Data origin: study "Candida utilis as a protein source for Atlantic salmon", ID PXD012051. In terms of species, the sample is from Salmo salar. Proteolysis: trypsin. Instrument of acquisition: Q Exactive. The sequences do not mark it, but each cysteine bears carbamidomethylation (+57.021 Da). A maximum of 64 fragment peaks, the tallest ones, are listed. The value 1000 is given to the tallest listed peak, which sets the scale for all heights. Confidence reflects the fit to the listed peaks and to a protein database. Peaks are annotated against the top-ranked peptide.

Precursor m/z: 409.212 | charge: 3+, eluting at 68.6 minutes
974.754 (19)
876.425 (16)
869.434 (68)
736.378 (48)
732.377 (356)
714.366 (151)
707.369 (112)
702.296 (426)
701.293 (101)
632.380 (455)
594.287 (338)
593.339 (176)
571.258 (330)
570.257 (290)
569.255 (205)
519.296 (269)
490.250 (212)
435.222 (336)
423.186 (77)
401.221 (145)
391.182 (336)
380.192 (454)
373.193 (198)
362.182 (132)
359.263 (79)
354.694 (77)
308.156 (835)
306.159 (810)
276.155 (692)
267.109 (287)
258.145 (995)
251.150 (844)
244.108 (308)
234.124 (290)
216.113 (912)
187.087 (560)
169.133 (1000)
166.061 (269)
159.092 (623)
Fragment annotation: 276.155 (y2 +EK), 391.182 (y3 +N[+0.9840]), 490.250 (y4 +V), 732.377 (y6 +EL), 869.434 (y7 +H), 435.222 (y7^2), 244.108 (b2 +GW), 736.378 (b6), 258.145 (y2-H2O), 187.087 (y3-H2O^2), 714.366 (y6-H2O), 216.113 (a2), 251.150 (LH internal), 267.109 (HE internal), 362.182 (LHE-H2O internal), 380.192 (LHE internal), 159.092 (W immonium)
First choice: GWLHELVN[+0.9840]EK
Confidence: almost certain, 99%
Modifications: deamidation on N8 | Chemical formula: C56H84N14O17 | Theoretical neutral mass: 1224.6139 Da | Explained intensity: 53% | Bond coverage: 6 of 9 | Precursor neutral mass: 1224.614 Da